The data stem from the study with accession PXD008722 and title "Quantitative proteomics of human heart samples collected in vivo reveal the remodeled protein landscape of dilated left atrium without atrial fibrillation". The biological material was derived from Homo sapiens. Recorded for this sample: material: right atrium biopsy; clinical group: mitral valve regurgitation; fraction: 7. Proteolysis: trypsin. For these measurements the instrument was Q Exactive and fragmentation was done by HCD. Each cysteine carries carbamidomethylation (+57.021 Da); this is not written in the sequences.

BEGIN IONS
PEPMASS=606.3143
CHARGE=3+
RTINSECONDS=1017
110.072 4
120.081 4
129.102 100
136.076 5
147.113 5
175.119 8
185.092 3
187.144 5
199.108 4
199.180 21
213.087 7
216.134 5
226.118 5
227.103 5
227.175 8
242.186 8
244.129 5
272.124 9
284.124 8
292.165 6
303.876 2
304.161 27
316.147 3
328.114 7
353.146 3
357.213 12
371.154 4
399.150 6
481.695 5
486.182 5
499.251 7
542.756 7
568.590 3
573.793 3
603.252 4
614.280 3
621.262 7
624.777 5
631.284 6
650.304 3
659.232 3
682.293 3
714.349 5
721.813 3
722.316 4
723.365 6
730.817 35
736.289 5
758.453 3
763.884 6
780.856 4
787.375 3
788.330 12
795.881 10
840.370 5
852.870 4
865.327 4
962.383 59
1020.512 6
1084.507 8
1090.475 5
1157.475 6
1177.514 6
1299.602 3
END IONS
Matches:
- IIYKNTPENLHEM[+15.9949]AK (prob. 90%)
Mods: oxidation on M13; Molecular formula: C80H129N21O25S; Bond coverage: 6 of 14; Precursor neutral mass: 1815.921 Da
Assignments: 147.113 = y1; 631.284 = y5; 316.147 = y5++; 1084.507 = y9; 542.756 = y9++; 1299.602 = y11; 650.304 = y11++; 714.349 = y12++; 795.881 = y13++; 227.175 = b2; 129.102 = y1-H2O; 1020.512 = y9-CH4SO; 763.884 = y13-CH4SO++; 787.375 = y13-NH3++; 199.180 = a2; 110.072 = Imm-H; 136.076 = Imm-Y